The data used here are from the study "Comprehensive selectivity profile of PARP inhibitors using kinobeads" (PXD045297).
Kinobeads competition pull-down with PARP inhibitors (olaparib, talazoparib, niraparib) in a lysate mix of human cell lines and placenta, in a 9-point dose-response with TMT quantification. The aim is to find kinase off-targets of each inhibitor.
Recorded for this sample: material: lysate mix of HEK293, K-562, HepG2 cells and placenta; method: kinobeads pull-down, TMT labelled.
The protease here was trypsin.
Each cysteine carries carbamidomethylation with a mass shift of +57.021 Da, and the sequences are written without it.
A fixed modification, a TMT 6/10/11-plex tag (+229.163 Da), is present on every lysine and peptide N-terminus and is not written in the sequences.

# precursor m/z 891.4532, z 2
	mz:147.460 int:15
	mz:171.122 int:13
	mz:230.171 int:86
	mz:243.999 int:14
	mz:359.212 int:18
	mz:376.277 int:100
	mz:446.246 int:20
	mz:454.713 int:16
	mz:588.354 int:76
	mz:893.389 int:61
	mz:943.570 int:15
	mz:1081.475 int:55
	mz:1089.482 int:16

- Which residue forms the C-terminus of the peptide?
  Residue: lysine (K).

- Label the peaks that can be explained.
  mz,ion
376.277,y1 +K
588.354,y3 +PD
359.212,b1 +E
446.246,b2 +S
893.389,b6
1081.475,b8 +TS
230.171,whole tag

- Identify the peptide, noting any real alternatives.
  ESMSNDTSLPDK - high, 99%

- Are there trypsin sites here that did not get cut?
  No, none.

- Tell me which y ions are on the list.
  y1 and y3.

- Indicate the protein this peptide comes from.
  Mitogen-activated protein kinase kinase kinase 20 (MAP3K20, Q9NYL2), residues 261 to 272.

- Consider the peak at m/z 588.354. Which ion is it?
  It is y3 at m/z 588.354: the last 3 residues (PDK), charge 1+.